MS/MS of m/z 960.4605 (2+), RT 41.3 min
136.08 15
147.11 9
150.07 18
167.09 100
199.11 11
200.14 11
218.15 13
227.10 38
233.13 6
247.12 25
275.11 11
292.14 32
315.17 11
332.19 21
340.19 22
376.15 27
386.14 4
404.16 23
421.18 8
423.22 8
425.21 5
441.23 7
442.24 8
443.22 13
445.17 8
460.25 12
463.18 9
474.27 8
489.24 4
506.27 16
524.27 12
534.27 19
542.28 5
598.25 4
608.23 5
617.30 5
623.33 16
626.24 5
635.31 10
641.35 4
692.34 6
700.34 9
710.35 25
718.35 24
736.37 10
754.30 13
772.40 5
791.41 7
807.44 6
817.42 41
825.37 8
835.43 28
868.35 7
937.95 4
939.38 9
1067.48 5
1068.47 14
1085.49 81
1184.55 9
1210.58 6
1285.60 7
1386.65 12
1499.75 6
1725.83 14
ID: [Carbamidomethyl]-HPEITTVPYDSYQNAK
Estimated confidence: weak, 60%
Could also be: H[Carbamidomethyl]PEITTVPYDSYQNAK [very weak, 25%]
Same sequence; the site is what is uncertain.
Protein match: Putative ABC transporter arginine-binding protein 2 (artI, P30859)
Observed mass: 1918.906 Da
Peak identities (first sequence):
m/z 136.08: immonium Y
m/z 147.11: y1
m/z 167.09: a1
m/z 199.11: int PE-CO
m/z 200.14: y2-H2O
m/z 218.15: y2
m/z 227.10: int PE
m/z 292.14: b2
m/z 315.17: y3-NH3
m/z 332.19: y3
m/z 340.19: int PEI
m/z 376.15: int PYD
m/z 421.18: b3
m/z 441.23: int PEIT
m/z 442.24: y4-H2O
m/z 443.22: y4-NH3
m/z 460.25: y4
m/z 463.18: int PYDS
m/z 534.27: b4
m/z 542.28: int PEITT
m/z 617.30: b5-H2O
m/z 626.24: int PYDSY
m/z 635.31: b5
m/z 641.35: int PEITTV
m/z 692.34: y6-H2O
m/z 710.35: y6
m/z 718.35: b6-H2O
m/z 754.30: int PYDSYQ
m/z 807.44: a7
m/z 817.42: b7-H2O
m/z 825.37: y7
m/z 835.43: b7
m/z 1067.48: y9-H2O
m/z 1068.47: y9-NH3
m/z 1085.49: y9
m/z 1184.55: y10
m/z 1210.58: b10
m/z 1285.60: y11
m/z 1386.65: y12
m/z 1725.83: y15

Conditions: The sample was obtained from Escherichia coli. Enzymatic digestion was performed using trypsin. Recorded with HCD fragmentation (instrument: Q Exactive).